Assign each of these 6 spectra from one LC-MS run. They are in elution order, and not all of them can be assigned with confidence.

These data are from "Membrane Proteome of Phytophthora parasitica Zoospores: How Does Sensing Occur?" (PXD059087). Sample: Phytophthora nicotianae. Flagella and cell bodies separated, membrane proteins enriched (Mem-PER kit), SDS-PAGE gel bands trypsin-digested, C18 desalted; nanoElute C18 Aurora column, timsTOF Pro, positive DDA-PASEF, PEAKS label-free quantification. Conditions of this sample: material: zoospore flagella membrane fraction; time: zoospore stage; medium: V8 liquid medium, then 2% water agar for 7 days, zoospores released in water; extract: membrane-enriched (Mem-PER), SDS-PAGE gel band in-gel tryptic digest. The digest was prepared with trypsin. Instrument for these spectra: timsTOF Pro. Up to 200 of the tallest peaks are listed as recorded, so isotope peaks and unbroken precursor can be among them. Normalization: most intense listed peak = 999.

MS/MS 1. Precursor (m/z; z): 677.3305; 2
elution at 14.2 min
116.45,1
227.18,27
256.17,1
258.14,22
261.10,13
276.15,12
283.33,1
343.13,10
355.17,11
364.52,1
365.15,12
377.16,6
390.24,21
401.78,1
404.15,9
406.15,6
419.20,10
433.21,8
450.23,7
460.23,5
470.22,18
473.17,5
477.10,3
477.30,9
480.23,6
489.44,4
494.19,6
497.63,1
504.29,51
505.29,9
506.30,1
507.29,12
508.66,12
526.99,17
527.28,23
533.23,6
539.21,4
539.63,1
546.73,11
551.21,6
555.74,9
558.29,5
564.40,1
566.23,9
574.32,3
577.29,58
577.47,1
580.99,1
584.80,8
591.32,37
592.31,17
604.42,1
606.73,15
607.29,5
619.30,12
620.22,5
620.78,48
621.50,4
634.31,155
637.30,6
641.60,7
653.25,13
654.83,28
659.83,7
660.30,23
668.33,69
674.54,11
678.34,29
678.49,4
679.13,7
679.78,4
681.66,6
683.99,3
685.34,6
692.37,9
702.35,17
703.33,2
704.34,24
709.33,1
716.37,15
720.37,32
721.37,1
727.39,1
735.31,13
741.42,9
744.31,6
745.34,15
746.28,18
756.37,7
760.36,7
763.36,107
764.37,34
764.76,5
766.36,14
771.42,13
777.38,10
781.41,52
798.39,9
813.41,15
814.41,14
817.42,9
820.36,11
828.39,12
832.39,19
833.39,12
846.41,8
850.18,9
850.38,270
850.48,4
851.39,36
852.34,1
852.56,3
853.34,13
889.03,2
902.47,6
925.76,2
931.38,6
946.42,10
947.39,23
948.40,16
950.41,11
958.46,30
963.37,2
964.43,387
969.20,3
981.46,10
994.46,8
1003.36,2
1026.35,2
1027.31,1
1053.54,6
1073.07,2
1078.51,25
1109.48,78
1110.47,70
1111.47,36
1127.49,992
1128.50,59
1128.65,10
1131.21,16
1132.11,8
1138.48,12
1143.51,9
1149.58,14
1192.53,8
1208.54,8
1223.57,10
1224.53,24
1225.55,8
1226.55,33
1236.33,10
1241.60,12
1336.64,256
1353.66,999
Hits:
1. LIYNSQ[+0.9840]GSVDEK 0.99
Calculated monoisotopic mass: 1352.6460 Da; Precursor error: +0.3 ppm; Explained intensity: 72%; Observed mass: 1352.646 Da
Fragment matches:
276.15	y2 +EK
577.29	y5 +SVD
634.31	y6 +G
763.36	y7 +Q[+0.9840]
850.38	y8 +S
964.43	y9 +N
1127.49	y10 +Y
620.78	y11++ +I
227.18	b2 +LI
390.24	b3 +Y
504.29	b4 +N
591.32	b5 +S
720.37	b6 +Q[+0.9840]
777.38	b7 +G
1078.51	b10 +SVD
258.14	y2-H2O
745.34	y7-H2O
946.42	y9-H2O
947.39	y9-NH3
1109.48	y10-H2O
555.74	y10-NH3++
1223.57	y11-NH3
702.35	b6-H2O
703.33	b6-NH3
760.36	b7-NH3
846.41	b8-H2O
692.37	a6
668.33	precursor-H2O++
1353.66	precursor
494.19	internal YNSQ[+0.9840]
505.29	b4 isotope
721.37	b6 isotope
764.37	y7 isotope
851.39	y8 isotope
948.40	y9-NH3 isotope
1128.50	y10 isotope

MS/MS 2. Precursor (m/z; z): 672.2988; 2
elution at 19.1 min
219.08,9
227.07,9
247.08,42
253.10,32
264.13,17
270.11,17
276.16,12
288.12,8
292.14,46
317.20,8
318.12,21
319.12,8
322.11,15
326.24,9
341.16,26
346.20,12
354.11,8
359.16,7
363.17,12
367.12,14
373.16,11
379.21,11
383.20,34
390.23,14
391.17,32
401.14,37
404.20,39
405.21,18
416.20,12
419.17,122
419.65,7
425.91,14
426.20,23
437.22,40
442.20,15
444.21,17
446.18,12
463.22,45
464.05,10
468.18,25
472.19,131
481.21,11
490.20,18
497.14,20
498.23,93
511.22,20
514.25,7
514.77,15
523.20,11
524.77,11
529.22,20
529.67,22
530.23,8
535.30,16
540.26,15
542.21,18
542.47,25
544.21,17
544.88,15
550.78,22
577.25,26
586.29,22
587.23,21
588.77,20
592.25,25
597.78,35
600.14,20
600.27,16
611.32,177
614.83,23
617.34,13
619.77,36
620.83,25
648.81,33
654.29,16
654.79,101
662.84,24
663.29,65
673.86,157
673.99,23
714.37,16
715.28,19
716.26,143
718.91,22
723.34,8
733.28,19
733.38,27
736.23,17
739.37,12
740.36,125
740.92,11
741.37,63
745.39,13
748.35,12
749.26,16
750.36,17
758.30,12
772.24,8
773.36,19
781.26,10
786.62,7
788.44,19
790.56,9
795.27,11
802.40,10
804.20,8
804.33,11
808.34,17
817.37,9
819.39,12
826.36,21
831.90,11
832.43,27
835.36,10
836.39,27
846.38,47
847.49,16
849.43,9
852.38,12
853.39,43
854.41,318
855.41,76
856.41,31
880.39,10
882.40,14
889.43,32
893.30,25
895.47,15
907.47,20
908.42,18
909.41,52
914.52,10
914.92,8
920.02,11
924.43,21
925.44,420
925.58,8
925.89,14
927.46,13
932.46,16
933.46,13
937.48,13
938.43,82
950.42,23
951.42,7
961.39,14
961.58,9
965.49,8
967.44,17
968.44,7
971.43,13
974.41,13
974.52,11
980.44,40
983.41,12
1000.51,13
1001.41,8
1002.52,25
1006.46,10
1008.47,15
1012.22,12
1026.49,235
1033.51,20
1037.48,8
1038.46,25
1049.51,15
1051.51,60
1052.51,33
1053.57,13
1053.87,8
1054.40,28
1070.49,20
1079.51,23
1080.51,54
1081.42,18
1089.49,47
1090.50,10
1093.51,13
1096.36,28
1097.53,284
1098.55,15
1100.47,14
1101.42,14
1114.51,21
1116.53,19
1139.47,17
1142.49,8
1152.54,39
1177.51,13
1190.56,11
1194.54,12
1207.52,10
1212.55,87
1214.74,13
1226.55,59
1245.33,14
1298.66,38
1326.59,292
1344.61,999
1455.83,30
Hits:
1. MDATANEIDHAGV 0.99
Calculated monoisotopic mass: 1342.5823 Da; Precursor error: +0.5 ppm; Explained intensity: 38%; Observed mass: 1342.583 Da; Termini: one end was not made by the enzyme
Fragment matches:
383.20	y4
498.23	y5 +D
611.32	y6 +I
740.36	y7 +E
854.41	y8 +N
925.44	y9 +A
463.22	y9++
1026.49	y10 +T
1097.53	y11 +A
1212.55	y12 +D
318.12	b3 +MDA
490.20	b5 +TA
733.28	b7 +NE
846.38	b8 +I
961.39	b9 +D
836.39	y8-H2O
908.42	y9-NH3
1008.47	y10-H2O
1079.51	y11-H2O
1080.51	y11-NH3
540.26	y11-H2O++
1194.54	y12-H2O
597.78	y12-H2O++
401.14	b4-H2O
472.19	b5-H2O
715.28	b7-H2O
716.26	b7-NH3
1081.42	b10-NH3
219.08	a2
663.29	precursor-H2O++
253.10	internal DH
270.11	internal DAT-H2O
288.12	internal DAT
359.16	internal DATA
741.37	y7 isotope
855.41	y8 isotope
856.41	y8 2nd isotope

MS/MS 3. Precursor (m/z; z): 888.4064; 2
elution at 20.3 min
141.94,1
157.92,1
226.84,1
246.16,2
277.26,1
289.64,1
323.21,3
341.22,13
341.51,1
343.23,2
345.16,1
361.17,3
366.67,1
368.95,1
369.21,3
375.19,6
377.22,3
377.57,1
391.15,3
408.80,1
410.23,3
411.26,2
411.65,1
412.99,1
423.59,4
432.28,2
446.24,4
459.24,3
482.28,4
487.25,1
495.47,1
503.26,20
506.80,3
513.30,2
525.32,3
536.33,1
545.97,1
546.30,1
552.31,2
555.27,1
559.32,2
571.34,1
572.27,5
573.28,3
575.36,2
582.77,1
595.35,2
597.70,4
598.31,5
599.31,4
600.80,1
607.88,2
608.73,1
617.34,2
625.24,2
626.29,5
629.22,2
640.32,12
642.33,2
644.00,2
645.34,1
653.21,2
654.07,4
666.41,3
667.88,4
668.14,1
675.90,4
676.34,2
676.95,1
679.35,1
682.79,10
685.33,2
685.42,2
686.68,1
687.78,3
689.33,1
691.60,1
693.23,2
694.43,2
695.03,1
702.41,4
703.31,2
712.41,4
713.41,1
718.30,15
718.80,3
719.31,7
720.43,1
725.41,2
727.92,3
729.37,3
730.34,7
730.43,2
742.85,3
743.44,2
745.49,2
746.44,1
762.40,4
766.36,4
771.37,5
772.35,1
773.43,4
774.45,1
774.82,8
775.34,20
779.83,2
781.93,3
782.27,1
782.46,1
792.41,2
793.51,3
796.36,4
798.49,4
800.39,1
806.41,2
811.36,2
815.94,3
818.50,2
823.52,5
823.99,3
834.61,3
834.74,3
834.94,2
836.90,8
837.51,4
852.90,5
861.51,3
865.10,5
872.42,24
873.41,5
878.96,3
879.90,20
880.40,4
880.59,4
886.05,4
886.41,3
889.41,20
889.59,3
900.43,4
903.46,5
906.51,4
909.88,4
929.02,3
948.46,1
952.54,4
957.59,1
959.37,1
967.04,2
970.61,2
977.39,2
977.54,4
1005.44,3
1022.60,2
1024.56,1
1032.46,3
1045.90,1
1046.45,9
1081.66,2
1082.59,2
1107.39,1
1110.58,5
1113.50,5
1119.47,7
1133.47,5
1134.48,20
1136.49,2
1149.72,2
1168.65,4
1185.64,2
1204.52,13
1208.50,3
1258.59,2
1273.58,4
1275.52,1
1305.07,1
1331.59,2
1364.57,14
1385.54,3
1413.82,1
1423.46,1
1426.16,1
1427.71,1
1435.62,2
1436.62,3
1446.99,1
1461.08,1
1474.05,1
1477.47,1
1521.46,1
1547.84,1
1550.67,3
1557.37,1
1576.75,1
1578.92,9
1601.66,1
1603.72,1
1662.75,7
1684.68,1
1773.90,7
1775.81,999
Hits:
1. NLLAC[+57.0215]ASC[+71.0371]TMHGAEAR 0.40
2. other 0.60
Observed mass: 1774.798 Da
Fragment matches:
375.19	y3 +EAR
446.24	y4 +A
503.26	y5 +G
640.32	y6 +H
771.37	y7 +M
872.42	y8 +T
1046.45	y9 +C[+71.0371]
1133.47	y10 +S
1204.52	y11 +A
1364.57	y12 +C[+57.0215]
682.79	y12++
1435.62	y13 +A
718.30	y13++
341.22	b3 +NLL
1005.44	b9
1136.49	b10 +M
1273.58	b11 +H
323.21	b3-H2O
555.27	b5-NH3
626.29	b6-NH3
1119.47	b10-NH3
879.90	precursor-NH3++
1775.81	precursor
718.80	y13++ isotope
880.40	precursor-NH3++ isotope
1436.62	y13 isotope

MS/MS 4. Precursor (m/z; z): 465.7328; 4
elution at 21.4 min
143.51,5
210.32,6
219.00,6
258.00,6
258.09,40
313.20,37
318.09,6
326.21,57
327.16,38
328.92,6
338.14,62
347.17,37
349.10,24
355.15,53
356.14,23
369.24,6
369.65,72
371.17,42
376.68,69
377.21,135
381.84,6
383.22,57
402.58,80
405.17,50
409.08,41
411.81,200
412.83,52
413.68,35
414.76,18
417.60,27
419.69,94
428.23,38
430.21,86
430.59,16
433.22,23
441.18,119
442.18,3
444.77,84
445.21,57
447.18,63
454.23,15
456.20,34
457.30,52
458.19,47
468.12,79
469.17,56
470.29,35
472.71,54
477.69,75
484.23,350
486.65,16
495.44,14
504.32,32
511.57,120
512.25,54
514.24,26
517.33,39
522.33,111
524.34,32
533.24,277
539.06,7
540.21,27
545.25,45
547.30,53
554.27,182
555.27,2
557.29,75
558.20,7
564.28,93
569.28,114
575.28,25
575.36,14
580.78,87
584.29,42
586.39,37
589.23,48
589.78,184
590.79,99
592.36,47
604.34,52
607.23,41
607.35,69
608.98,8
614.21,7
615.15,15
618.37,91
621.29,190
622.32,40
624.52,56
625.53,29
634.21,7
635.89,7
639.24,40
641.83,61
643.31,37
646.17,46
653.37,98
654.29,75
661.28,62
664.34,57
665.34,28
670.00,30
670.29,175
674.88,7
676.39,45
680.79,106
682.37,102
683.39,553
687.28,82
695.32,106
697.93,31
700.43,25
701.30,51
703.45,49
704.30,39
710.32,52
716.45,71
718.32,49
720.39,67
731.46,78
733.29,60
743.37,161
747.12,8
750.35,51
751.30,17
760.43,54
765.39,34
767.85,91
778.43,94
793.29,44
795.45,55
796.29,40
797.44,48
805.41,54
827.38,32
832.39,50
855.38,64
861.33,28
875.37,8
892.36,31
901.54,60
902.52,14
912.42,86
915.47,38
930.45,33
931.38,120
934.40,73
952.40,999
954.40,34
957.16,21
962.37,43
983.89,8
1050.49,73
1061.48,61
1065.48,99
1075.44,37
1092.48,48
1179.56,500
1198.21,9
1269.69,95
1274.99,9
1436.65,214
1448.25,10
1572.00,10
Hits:
1. LITPPC[+57.0215]IIDSEHHGDR 0.99
Calculated monoisotopic mass: 1858.8996 Da; Precursor error: +1.3 ppm; Explained intensity: 27%; Observed mass: 1858.902 Da; Termini: one end was not made by the enzyme
Fragment matches:
347.17	y3 +GDR
484.23	y4 +H
621.29	y5 +H
952.40	y8 +DSE
1065.48	y9 +I
533.24	y9++
589.78	y10++ +I
718.32	y12++ +PC[+57.0215]
511.57	y13+++ +P
545.25	y14+++ +T
522.33	b5
682.37	b6 +C[+57.0215]
795.45	b7 +I
733.29	y6-NH3
580.78	y10-H2O++
661.28	y11-NH3++
504.32	b5-H2O
664.34	b6-H2O
371.17	internal PC[+57.0215]I
469.17	internal DSEH
665.34	b6-H2O isotope

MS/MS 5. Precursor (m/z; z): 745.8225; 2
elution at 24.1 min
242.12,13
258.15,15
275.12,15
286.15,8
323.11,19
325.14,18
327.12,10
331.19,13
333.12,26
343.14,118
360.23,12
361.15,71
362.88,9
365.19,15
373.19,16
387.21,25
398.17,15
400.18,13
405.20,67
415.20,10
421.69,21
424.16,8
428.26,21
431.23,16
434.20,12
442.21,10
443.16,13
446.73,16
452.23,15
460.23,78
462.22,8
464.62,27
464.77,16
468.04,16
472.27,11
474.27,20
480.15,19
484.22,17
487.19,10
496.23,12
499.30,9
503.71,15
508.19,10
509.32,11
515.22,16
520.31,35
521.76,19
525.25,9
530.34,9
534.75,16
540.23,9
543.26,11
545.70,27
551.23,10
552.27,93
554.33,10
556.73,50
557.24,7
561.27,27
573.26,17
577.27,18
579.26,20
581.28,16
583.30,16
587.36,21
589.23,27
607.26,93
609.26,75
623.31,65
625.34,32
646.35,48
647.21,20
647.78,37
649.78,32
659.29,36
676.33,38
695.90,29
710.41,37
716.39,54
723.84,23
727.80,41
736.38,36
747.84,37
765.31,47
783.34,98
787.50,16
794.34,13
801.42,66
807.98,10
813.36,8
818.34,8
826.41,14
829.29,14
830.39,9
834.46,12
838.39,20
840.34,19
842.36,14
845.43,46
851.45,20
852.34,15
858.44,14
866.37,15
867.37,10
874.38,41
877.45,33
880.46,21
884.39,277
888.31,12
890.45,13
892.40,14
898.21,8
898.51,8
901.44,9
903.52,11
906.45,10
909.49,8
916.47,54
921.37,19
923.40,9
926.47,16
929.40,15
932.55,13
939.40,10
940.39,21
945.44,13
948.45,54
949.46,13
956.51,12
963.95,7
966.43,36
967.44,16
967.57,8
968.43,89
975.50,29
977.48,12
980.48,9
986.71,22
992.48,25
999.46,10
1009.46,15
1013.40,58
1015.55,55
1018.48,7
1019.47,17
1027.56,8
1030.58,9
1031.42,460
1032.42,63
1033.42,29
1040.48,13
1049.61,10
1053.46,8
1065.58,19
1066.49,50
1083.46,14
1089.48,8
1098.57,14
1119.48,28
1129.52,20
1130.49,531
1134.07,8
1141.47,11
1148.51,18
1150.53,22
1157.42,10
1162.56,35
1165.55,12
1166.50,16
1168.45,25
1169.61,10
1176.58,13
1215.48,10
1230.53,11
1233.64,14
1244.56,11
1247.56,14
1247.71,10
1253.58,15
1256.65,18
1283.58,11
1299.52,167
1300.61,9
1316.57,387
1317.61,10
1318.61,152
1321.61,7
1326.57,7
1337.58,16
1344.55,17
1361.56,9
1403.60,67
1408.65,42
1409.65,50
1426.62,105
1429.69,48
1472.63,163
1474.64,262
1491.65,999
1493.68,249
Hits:
1. SSWVM[+15.9949]TC[+57.0215]AFEQ[+0.9840]K 0.98
Calculated monoisotopic mass: 1489.6218 Da; Precursor error: +5.8 ppm; Explained intensity: 33%; Observed mass: 1489.630 Da
Fragment matches:
405.20	y3 +EQ[+0.9840]K
552.27	y4 +F
623.31	y5 +A
783.34	y6 +C[+57.0215]
884.39	y7 +T
1031.42	y8 +M[+15.9949]
1130.49	y9 +V
1316.57	y10 +W
1403.60	y11 +S
361.15	b3 +SSW
460.23	b4 +V
607.26	b5 +M[+15.9949]
1215.48	b10
1344.55	b11 +Q[+0.9840]
258.15	y2-H2O
866.37	y7-H2O
649.78	y10-H2O++
343.14	b3-H2O
442.21	b4-H2O
543.26	b5-CH4SO
921.37	b8-H2O
333.12	internal TC[+57.0215]A
373.19	internal SWV
508.19	internal VM[+15.9949]TC[+57.0215]
867.37	y7-H2O isotope
1032.42	y8 isotope
1033.42	y8 2nd isotope

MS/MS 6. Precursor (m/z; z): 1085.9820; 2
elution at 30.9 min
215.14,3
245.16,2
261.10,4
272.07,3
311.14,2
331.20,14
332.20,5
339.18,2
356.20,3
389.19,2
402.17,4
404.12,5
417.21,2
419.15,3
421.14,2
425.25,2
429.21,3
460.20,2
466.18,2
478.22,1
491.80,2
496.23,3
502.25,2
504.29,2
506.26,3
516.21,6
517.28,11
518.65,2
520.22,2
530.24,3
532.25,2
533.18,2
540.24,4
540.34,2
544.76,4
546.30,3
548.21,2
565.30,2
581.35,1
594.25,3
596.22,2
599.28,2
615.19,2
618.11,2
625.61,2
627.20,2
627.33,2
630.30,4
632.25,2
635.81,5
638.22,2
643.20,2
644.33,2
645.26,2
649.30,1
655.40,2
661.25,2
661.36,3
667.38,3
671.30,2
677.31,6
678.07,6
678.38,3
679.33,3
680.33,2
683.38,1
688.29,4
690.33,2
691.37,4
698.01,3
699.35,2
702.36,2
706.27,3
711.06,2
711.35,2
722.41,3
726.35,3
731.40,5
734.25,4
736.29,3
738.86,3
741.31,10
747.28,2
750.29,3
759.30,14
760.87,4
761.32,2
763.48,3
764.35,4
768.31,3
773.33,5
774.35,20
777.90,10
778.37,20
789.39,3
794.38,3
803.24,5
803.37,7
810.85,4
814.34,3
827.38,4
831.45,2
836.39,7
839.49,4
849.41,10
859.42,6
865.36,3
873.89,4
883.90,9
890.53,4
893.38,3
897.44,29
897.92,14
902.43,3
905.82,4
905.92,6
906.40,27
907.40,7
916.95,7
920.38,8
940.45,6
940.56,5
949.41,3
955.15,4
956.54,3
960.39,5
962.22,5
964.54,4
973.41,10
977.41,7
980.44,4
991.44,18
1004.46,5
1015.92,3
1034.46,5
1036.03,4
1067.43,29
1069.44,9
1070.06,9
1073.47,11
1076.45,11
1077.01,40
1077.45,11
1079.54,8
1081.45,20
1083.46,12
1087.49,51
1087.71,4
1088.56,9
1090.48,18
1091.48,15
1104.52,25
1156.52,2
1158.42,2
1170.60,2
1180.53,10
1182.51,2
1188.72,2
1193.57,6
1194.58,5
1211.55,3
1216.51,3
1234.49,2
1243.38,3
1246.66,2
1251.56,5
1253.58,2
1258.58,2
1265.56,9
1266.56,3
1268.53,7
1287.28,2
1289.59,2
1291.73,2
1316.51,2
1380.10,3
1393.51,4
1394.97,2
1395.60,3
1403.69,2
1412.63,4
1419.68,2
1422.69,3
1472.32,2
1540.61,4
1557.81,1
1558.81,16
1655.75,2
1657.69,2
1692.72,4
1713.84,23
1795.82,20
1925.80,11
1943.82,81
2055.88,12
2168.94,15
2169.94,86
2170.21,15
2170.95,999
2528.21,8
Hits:
1. NLQC[+71.0371]DQFAIC[+57.0215]ETC[+57.0215]WPSK 0.35
2. other 0.65
Observed mass: 2169.949 Da
Fragment matches:
331.20	y3 +PSK
517.28	y4 +W
677.31	y5 +C[+57.0215]
778.37	y6 +T
1067.43	y8 +C[+57.0215]E
1180.53	y9 +I
1251.56	y10 +A
1943.82	y15
356.20	b3 +NLQ
530.24	b4 +C[+71.0371]
645.26	b5 +D
773.33	b6 +Q
991.44	b8 +FA
1104.52	b9 +I
1925.80	y15-H2O
973.41	b8-H2O
502.25	a4
2170.95	precursor
332.20	y3 isotope